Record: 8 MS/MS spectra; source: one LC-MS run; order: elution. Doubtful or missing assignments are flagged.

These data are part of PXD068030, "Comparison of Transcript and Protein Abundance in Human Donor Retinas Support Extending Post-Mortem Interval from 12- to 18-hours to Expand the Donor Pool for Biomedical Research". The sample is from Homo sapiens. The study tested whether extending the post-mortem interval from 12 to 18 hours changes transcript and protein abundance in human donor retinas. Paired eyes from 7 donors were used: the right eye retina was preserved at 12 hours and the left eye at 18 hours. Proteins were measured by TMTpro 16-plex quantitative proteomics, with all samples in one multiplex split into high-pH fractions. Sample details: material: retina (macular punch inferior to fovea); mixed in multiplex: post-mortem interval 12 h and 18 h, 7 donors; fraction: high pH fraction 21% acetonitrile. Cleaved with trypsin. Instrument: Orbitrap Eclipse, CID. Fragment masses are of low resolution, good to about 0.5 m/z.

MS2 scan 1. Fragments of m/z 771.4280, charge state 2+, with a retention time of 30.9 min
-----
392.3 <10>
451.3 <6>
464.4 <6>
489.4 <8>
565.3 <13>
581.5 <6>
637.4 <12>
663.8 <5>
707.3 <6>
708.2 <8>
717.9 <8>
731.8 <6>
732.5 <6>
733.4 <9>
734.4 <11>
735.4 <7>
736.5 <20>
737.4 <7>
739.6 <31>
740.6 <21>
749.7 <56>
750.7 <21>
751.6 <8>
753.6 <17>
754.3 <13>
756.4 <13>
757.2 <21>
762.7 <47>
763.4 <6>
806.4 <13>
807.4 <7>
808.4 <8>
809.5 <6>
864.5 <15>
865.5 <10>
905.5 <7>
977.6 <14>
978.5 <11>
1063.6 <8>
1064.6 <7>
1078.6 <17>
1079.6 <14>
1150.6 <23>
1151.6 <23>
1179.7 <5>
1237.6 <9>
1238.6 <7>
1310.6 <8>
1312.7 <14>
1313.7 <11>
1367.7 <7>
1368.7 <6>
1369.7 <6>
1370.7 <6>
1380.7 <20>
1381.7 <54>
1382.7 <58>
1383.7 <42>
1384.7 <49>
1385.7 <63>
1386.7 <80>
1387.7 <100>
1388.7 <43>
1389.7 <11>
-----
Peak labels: y4 at 464.4, y5 at 565.3, y7 at 806.4, y8 at 905.5, y10 at 1063.6, y11 at 1150.6, b1 at 392.3, b4 at 637.4, b5 at 736.5, b6 at 864.5, b7 at 977.6, b8 at 1078.6, b9 at 1179.7, b11 at 1367.7, a2 at 451.3, prec-H2O(2+) at 762.7, b5 isotope at 737.4, y7 isotope at 807.4, b6 isotope at 865.5, b7 isotope at 978.5, b8 isotope at 1079.6, b11 isotope at 1368.7
Peptide candidates:
- [+304.2071]-SSGTVQLTTTSR, probable, 90%
Modified residues: a TMTpro tag on the N-terminus
Precursor mass error: +2.1 ppm
Bonds covered: 9 of 11
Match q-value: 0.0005

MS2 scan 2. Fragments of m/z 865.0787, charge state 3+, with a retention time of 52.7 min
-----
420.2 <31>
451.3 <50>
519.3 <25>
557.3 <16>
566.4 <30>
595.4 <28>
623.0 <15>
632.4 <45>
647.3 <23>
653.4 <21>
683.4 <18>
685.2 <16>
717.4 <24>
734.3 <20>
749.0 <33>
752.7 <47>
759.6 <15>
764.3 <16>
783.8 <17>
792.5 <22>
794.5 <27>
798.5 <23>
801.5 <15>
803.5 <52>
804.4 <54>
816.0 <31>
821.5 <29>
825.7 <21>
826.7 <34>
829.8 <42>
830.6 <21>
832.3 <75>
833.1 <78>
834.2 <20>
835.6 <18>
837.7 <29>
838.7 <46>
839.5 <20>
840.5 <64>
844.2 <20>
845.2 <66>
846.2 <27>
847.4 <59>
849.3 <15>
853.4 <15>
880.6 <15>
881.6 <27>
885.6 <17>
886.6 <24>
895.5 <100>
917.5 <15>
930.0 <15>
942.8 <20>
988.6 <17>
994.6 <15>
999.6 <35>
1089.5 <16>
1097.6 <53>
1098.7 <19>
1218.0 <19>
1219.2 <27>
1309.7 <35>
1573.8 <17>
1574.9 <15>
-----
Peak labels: y1 at 451.3, y2 at 566.4, y3 at 653.4, y4 at 804.4, y5 at 917.5, y6 at 988.6, y7 at 1089.5, b10(2+) at 717.4, b11(2+) at 752.7, b12(2+) at 803.5, b14(2+) at 895.5, b12-H2O(2+) at 794.5, b14-H2O(2+) at 886.6
Peptide candidates:
- [+304.2071]-HLDAC[+57.0215]ETMGNATAIC[+47.9847]SDK[+304.2071], uncertain, 40%

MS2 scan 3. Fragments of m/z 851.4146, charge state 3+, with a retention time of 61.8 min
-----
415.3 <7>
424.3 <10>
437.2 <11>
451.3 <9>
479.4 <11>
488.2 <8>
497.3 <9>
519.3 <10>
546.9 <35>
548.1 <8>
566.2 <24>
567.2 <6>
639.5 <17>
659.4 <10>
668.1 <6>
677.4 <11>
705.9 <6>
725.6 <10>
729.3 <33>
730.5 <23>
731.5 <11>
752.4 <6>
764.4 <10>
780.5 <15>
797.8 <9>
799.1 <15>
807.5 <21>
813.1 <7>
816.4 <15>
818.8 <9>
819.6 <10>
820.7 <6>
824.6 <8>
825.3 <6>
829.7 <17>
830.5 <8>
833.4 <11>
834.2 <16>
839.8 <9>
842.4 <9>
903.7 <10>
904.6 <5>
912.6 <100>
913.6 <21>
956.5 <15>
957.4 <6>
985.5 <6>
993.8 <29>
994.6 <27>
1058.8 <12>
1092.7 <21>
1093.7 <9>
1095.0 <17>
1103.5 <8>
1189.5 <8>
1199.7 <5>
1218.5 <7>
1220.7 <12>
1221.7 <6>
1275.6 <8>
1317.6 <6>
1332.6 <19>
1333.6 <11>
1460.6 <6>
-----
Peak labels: y3 at 437.2, y4 at 566.2, y5 at 729.3, y6 at 842.4, y7 at 956.5, y8 at 1103.5, y9 at 1218.5, y10 at 1275.6, y11 at 1332.6, y12 at 1460.6, y13(2+) at 780.5, b2 at 519.3, b4 at 677.4, b5 at 764.4, b8 at 1092.7, b8(2+) at 546.9, b9 at 1220.7, b10(2+) at 639.5, b11(2+) at 668.1, b12(2+) at 725.6, b13(2+) at 799.1, b15(2+) at 912.6, b17(2+) at 1058.8, b19(2+) at 1189.5, y6-NH3 at 825.3, b15-H2O(2+) at 903.7, y4 isotope at 567.2, y7 isotope at 957.4, b8 isotope at 1093.7, b9 isotope at 1221.7, y11 isotope at 1333.6
Peptide candidates:
- [+304.2071]-TISASTQVQGGDFNLYEN[+0.9840]M[+15.9949]R, probable, 95%
Modified residues: a TMTpro tag on the N-terminus, deamidation on N18 and oxidation on M19
Precursor mass error: +1.3 ppm
Bonds covered: 15 of 19
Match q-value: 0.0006

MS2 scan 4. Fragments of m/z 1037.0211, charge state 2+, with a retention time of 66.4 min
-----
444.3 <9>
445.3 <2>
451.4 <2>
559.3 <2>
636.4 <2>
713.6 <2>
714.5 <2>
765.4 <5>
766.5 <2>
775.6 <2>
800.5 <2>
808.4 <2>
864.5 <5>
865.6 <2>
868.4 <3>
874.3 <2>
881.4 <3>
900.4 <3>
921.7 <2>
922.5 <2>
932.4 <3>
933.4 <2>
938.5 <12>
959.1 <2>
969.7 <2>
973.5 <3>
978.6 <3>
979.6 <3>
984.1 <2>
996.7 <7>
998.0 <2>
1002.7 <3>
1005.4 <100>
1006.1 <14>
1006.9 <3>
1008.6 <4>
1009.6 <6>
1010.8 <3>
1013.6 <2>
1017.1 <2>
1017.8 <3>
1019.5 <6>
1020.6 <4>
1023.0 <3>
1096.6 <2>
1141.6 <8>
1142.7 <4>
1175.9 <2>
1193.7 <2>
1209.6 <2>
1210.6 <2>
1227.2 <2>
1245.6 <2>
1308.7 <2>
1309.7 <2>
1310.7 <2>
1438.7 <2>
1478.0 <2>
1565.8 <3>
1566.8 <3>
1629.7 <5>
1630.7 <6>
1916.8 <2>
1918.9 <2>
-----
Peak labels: y4 at 444.3, y5 at 559.3, y8 at 932.4, y10 at 1209.6, y11 at 1308.7, b3 at 636.4, b4 at 765.4, b5 at 864.5, b6 at 978.6, b7 at 1141.6, b11 at 1629.7, a8 at 1210.6, y4 isotope at 445.3, b4 isotope at 766.5, b5 isotope at 865.6, y8 isotope at 933.4, b6 isotope at 979.6, b7 isotope at 1142.7, y11 isotope at 1309.7, b11 isotope at 1630.7
Peptide candidates:
- [+304.2071]-SMLEVNYPM[+15.9949]EN[+0.9840]GIVR, favoured, 80%
- [+304.2071]-SMLEVNYP[+15.9949]MEN[+0.9840]GIVR, outside chance, 5%
The fragments leave the site open.

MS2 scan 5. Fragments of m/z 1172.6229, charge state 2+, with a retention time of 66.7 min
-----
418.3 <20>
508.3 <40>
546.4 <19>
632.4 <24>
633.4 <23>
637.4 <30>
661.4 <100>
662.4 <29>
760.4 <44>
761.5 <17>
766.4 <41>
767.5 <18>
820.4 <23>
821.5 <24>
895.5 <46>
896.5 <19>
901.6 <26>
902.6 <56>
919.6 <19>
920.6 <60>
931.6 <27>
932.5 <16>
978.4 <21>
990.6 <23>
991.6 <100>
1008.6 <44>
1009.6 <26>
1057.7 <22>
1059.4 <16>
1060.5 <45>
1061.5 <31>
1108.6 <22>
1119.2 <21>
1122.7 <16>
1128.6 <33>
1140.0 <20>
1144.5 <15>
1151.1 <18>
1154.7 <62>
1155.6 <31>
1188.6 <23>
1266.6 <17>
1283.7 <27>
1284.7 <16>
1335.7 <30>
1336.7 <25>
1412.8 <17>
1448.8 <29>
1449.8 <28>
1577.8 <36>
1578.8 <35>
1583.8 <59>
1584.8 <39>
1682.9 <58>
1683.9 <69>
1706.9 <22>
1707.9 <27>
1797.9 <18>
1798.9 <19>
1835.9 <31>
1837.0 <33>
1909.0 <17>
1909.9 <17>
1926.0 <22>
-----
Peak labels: y2 at 508.3, y3 at 637.4, y4 at 766.4, y5 at 895.5, y6 at 1008.6, y7 at 1155.6, y8 at 1283.7, y9 at 1412.8, y11 at 1583.8, y12 at 1682.9, y13 at 1797.9, y14 at 1926.0, b1 at 418.3, b2 at 546.4, b3 at 661.4, b4 at 760.4, b6 at 931.6, b7 at 1060.5, b8 at 1188.6, b9 at 1335.7, b10 at 1448.8, b11 at 1577.8, b12 at 1706.9, b13 at 1835.9, y6-H2O at 990.6, y8-NH3 at 1266.6, y14-NH3 at 1909.0, b3 isotope at 662.4, b4 isotope at 761.5, y4 isotope at 767.5, y5 isotope at 896.5, b6 isotope at 932.5, y6 isotope at 1009.6, b7 isotope at 1061.5, y8 isotope at 1284.7, b9 isotope at 1336.7, b10 isotope at 1449.8, b11 isotope at 1578.8, y11 isotope at 1584.8, y12 isotope at 1683.9, b12 isotope at 1707.9, y13 isotope at 1798.9, b13 isotope at 1837.0, y14-NH3 isotope at 1909.9
Peptide candidates:
- [+304.2071]-LQDVGNEQFLEEEGK[+304.2071] selected as M+1, secure, 99%
Modified residues: a TMTpro tag on the N-terminus and a TMTpro tag on K15
Bonds covered: 12 of 14
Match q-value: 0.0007

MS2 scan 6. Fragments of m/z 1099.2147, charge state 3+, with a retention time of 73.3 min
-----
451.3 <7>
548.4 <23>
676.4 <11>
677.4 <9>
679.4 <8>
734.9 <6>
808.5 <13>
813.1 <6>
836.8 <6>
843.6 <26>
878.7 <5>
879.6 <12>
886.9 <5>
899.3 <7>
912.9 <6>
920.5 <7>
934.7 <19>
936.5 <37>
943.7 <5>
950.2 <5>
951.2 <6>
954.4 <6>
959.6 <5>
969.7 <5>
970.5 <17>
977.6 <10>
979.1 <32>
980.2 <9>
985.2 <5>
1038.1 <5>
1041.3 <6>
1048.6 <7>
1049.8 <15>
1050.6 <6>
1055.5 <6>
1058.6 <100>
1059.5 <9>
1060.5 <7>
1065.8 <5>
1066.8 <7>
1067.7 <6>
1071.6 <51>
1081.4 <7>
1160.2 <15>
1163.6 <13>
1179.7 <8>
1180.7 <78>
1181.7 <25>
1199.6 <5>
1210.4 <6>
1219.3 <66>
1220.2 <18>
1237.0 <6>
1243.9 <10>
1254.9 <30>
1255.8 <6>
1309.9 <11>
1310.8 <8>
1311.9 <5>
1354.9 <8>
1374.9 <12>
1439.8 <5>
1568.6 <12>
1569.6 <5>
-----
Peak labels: y1 at 451.3, y2 at 548.4, y5 at 920.5, y6 at 977.6, y7 at 1048.6, y17(2+) at 1058.6, y19(2+) at 1163.6, y23(2+) at 1439.8, b5 at 970.5, b7 at 1180.7, b18(2+) at 1160.2, y6-H2O at 959.6, b12-H2O(2+) at 843.6, b19-H2O(2+) at 1179.7, b9 or b22(2+) at 1374.9, b7 isotope at 1181.7
Peptide candidates:
- [+304.2071]-LLEYM[+15.9949]PLPPEEAEN[+0.9840]GENAGNEEPK[+304.2071], uncertain, 45%
- [+304.2071]-LLEYM[+15.9949]PLPPEEAENGEN[+0.9840]AGNEEPK[+304.2071], uncertain, 40%
The fragments leave the site open.

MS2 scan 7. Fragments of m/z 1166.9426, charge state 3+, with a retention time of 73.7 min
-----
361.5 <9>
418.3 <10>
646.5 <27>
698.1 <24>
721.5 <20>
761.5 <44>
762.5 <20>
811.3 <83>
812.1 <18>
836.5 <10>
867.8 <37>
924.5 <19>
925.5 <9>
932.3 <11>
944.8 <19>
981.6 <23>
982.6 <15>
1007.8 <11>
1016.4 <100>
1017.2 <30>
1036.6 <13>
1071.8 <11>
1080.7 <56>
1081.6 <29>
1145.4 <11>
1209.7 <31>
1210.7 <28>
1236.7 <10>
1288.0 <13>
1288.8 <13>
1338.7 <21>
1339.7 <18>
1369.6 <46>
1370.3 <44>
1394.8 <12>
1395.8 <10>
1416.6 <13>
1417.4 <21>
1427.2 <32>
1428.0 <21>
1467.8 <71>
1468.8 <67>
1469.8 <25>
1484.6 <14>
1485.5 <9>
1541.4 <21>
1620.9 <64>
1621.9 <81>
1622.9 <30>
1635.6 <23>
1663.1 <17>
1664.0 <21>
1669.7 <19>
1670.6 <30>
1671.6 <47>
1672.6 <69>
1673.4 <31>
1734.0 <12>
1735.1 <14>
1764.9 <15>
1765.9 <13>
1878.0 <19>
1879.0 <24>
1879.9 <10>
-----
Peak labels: none made
Peptide candidates: no confident match

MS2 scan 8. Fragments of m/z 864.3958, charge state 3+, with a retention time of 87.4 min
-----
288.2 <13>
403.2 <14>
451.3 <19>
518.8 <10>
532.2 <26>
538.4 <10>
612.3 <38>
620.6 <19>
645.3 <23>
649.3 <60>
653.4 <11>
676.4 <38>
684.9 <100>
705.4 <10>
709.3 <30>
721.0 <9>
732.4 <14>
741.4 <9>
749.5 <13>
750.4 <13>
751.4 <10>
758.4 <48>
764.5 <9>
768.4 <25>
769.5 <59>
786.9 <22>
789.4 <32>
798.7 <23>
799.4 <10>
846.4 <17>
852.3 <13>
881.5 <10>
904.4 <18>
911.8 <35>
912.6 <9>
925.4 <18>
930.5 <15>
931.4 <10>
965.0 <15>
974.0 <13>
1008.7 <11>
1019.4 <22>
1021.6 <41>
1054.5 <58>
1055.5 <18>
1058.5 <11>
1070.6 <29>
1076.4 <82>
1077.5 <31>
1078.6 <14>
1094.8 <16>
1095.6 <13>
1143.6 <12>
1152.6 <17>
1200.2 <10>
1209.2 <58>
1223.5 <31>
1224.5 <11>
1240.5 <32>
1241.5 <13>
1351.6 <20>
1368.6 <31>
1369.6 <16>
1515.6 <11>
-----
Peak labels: y2 at 288.2, y3 at 403.2, y4 at 532.2, y5 at 645.3, y6 at 732.4, y7 at 789.4, y8 at 904.4, y9 at 1019.4, y10 at 1076.4, y11 at 1223.5, y11(2+) at 612.3, y13 at 1351.6, y13(2+) at 676.4, y14(2+) at 769.5, b3 at 709.3, b5 at 925.4, b6 at 1054.5, b7 at 1240.5, b8(2+) at 649.3, b9 at 1368.6, b9(2+) at 684.9, b10 at 1515.6, b10(2+) at 758.4, b11(2+) at 786.9, b14(2+) at 930.5, b15(2+) at 974.0, b18(2+) at 1152.6, b19(2+) at 1209.2, b10-H2O(2+) at 749.5, b15-H2O(2+) at 965.0, b16-H2O(2+) at 1021.6, b18-H2O(2+) at 1143.6, b19-H2O(2+) at 1200.2, b6 isotope at 1055.5, y10 isotope at 1077.5, y11 isotope at 1224.5, b7 isotope at 1241.5, b9 isotope at 1369.6
Peptide candidates:
- [+304.2071]-MC[+57.0215]IN[+0.9840]TEWGAFGDDGSLEDIR, probable, 95%
Modified residues: a TMTpro tag on the N-terminus, carbamidomethylation on C2 and deamidation on N4
Precursor mass error: +0.6 ppm
Bonds covered: 16 of 19
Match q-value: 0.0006